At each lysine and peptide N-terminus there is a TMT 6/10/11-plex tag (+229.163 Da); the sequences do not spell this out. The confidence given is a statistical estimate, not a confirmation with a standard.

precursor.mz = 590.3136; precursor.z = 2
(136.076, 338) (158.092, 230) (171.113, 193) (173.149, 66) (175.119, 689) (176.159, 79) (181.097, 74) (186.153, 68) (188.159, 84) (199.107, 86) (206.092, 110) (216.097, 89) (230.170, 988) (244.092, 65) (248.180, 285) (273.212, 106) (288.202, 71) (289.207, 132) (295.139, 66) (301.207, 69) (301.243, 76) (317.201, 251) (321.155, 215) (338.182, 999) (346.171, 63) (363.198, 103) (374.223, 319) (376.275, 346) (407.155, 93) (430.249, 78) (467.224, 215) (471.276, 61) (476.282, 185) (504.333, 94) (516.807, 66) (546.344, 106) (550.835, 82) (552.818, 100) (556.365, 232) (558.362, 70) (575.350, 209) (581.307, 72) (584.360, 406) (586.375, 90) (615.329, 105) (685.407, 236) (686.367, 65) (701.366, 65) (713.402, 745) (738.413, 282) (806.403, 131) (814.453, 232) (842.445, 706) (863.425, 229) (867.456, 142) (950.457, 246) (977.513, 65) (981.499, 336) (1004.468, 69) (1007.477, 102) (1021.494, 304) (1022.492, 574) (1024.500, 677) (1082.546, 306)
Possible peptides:
1. SGPLEEYR (secure, 99%)
PTMs: only the fixed ones; Calculated monoisotopic mass: 1178.6134 Da; Intensity explained: 53%; From protein: Acyl-coenzyme A oxidase (Acox3, B7Z028); Organism: Drosophila melanogaster; Measured neutral mass: 1178.613 Da
Fragment ions: imm Y 136.076; y1-NH3 158.092; y1 175.119; whole tag 230.170; a1 289.207; b1 317.201; y2-NH3 321.155; y2 338.182; y5-H2O++ 346.171; b2 374.223; y3 467.224; b3 471.276; a4 556.365; p-H2O++ 581.307; b4 584.360; a5 685.407; b5 713.402; y6 806.403; a6 814.453; b6 842.445; y7 863.425

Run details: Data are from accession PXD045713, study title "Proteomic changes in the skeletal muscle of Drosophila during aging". Organism of origin: Drosophila melanogaster. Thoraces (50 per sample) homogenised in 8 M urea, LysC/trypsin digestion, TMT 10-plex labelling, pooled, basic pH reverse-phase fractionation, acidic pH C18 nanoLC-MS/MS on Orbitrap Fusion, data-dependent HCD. Conditions of this sample: run type: fraction series; strain: w1118; material: thorax (skeletal muscle), male; mixed conditions: age 1 week and 8 weeks; fraction: 6. enzyme=trypsin. Acquisition: HCD on Orbitrap Fusion.